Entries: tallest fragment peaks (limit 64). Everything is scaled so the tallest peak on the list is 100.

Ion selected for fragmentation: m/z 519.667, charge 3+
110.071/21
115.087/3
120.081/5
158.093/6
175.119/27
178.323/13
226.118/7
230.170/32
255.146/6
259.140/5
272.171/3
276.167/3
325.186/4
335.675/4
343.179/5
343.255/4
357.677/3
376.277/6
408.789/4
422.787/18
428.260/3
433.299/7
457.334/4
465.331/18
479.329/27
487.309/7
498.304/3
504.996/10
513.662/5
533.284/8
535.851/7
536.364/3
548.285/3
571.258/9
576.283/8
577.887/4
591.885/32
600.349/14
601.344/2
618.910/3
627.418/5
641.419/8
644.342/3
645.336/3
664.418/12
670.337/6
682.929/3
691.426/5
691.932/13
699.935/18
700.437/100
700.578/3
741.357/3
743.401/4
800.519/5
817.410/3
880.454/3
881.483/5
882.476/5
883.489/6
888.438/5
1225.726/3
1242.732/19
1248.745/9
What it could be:
1. K[TMT6plex]EK[TMT6plex]LPQVTR, 50%
2. [TMT6plex]-KEK[TMT6plex]LPQVTR, 35%
3. other, 15%
The fragments leave the site open.
Protein match: Actin-like protein 6A (ACTL6A, O96019)
Taxon: Homo sapiens
Neutral mass: 1555.979 Da
Assigned peaks (top candidate): y1-NH3 = 158.093; y1 = 175.119; whole tag = 230.170; y2-NH3 = 259.140; y2 = 276.167; int. PQV = 325.186; b3++ = 422.787; b4++ = 479.329; b2 = 487.309; precursor-H2O+++ = 513.662; y7++ = 535.851; b6++ = 591.885; y5 = 600.349; b7++ = 641.419

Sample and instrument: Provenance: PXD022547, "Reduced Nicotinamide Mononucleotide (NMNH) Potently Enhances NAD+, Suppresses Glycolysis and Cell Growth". Organism: Homo sapiens. The sample: material: cultured cells. Protease for the digest: trypsin. The instrument was Orbitrap Fusion Lumos, and the fragmentation method was HCD.